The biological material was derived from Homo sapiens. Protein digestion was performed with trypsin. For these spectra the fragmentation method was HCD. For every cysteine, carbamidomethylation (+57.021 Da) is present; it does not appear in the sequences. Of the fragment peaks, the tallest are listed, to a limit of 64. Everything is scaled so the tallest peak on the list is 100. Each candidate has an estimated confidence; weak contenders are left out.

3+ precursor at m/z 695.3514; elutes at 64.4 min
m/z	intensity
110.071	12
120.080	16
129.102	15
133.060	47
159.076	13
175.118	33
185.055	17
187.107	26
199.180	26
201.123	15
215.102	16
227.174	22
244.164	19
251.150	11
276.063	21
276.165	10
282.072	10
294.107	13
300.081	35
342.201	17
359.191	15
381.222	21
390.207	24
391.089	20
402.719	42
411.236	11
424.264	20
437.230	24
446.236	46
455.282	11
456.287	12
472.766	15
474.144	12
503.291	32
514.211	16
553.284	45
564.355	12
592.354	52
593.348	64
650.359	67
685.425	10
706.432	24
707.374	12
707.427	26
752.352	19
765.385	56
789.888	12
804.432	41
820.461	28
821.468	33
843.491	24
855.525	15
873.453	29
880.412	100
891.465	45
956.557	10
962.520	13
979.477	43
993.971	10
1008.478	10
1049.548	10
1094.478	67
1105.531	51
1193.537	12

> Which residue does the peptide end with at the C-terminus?
That is arginine (R).

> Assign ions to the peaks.
y7 880.412, y5 650.359, y6 765.385, b6 592.354, b9(2+) 446.236, b11(2+) 553.284, b9 891.465, y8 979.477, b8(2+) 402.719, b8 804.432, y1 175.118, y4 503.291, b9-18 873.453, int(SV) 187.107, b9-18(2+) 437.230, y3 390.207, b4 424.264, imm(F) 120.080, int(VD) 215.102, int(PN[+0.9840]SVD) 514.211, a6 564.355, y2 276.165

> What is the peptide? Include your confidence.
- PGLRPAPN[+0.9840]SVDVDDFINTR (99%)
Likely co-fragmented peptide: DCDINDDEFLHLPAHLR, charge 3, m/z 693.99; its peaks: b2 276.063, b3 391.089, y5 593.348, y6 706.432, y7 843.491